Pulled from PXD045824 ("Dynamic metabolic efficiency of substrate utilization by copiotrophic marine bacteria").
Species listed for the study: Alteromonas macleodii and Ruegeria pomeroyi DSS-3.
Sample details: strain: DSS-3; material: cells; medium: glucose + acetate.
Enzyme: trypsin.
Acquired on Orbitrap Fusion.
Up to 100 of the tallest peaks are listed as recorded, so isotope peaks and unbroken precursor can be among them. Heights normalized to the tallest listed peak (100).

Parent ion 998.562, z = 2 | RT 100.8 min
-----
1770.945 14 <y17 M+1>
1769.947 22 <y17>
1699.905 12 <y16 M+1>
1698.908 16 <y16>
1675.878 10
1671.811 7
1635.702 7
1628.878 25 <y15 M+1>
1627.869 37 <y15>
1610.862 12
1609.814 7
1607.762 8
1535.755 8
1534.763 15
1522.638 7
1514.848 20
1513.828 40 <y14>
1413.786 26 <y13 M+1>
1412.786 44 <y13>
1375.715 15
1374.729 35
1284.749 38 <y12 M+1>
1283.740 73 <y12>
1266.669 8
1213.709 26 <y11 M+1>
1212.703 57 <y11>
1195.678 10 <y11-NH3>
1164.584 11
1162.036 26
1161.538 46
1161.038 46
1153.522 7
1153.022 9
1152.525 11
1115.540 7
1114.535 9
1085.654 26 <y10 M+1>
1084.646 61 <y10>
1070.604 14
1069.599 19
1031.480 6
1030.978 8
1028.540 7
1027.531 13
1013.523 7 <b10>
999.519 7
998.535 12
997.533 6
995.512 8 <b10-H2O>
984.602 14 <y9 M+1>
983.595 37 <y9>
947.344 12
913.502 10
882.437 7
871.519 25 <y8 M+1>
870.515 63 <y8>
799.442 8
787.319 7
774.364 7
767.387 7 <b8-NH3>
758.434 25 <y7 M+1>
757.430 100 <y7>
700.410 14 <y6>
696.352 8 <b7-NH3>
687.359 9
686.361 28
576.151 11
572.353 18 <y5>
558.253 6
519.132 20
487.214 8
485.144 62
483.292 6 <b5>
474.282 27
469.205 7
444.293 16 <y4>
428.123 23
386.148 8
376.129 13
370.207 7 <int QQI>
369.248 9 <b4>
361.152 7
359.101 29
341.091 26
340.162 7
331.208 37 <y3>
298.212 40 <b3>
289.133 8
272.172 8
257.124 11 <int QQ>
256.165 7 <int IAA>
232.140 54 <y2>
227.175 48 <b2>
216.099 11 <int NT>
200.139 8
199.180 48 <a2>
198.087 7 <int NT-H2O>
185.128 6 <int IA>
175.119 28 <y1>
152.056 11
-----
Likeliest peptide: IIAANTEAQTLLGQQIVGR
Match probability: 99%
Modifications: none; Molecular formula: C86H150N26O28; Matched intensity: 60%; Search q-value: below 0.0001